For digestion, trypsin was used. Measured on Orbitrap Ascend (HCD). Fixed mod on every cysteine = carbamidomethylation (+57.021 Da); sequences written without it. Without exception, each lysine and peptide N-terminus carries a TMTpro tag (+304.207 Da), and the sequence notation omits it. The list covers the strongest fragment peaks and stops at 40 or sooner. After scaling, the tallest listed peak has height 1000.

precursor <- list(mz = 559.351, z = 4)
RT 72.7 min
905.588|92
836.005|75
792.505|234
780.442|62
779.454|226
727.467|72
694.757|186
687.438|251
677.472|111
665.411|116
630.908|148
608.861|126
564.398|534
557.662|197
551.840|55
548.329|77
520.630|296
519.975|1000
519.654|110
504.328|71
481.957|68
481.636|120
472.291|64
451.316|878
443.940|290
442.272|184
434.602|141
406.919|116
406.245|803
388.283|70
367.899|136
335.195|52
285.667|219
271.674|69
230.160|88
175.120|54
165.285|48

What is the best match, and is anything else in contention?
HQVKDLLDLIK, high, 99%

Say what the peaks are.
[(451.316, "y1+"), (564.398, "y2+"), (677.472, "y3+"), (792.505, "y4+"), (905.588, "y5+"), (442.272, "b1+"), (285.667, "b2++"), (335.195, "b3++"), (367.899, "b4+++"), (608.861, "b5++"), (406.245, "b5+++"), (665.411, "b6++"), (443.940, "b6+++"), (481.636, "b7+++"), (779.454, "b8++"), (519.975, "b8+++"), (836.005, "b9++"), (557.662, "b9+++"), (548.329, "internal KD")]

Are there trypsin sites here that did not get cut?
Missed sites: 1, after K4.

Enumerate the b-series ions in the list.
b1, b2, b3, b4, b5, b6, b7, b8 and b9.